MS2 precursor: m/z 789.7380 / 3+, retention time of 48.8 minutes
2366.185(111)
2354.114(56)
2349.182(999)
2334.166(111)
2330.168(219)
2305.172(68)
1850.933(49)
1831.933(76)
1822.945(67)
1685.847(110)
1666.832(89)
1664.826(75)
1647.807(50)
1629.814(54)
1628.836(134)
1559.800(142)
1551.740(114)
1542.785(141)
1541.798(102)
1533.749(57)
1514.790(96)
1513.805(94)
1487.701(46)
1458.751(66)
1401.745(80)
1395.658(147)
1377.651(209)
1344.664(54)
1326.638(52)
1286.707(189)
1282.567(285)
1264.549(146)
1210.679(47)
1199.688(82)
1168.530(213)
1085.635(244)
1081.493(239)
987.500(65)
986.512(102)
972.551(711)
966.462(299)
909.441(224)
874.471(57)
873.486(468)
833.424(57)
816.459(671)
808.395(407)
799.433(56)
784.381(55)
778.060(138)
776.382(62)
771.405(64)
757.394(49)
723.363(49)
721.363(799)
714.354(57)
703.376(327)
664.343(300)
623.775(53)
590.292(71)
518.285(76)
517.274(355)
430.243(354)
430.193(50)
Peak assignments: int. INSD at 430.193 | y4 at 430.243 | y5 at 517.274 | b5 at 590.292 | y6 at 664.343 | b6 at 703.376 | y7 at 721.363 | b15-H2O++ at 771.405 | y16++ at 776.382 | b7-NH3 at 799.433 | y8 at 808.395 | b7 at 816.459 | b8 at 873.486 | y9 at 909.441 | y10 at 966.462 | b9 at 972.551 | y11 at 1081.493 | b10 at 1085.635 | y12 at 1168.530 | b11 at 1199.688 | y13-H2O at 1264.549 | y13 at 1282.567 | b12 at 1286.707 | y14-H2O at 1377.651 | y14 at 1395.658 | b13 at 1401.745 | b14 at 1458.751 | y16-H2O at 1533.749 | b15-H2O at 1541.798 | b15-NH3 at 1542.785 | y16 at 1551.740 | b15 at 1559.800 | b16-H2O at 1628.836 | b16-NH3 at 1629.814 | y17-NH3 at 1647.807 | y17 at 1664.826 | b17-H2O at 1685.847 | a18 at 1822.945 | y19-NH3 at 1831.933 | b18 at 1850.933
Candidate peptides:
1. KFENALIGVINSDGTSGFSPASR, probability 50%
2. KFENALIGVLNSDGTSGFSPASR, probability 50%
The I/L forms fit the peaks equally well.

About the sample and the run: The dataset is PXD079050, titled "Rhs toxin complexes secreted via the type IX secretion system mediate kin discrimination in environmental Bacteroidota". The material is from Chryseobacterium nematophagum. Conditions of this sample: material: culture supernatant (secreted proteins); genotype: wild type; time: overnight culture; extract: TCA precipitation. Digested with trypsin. Recorded on timsTOF HT.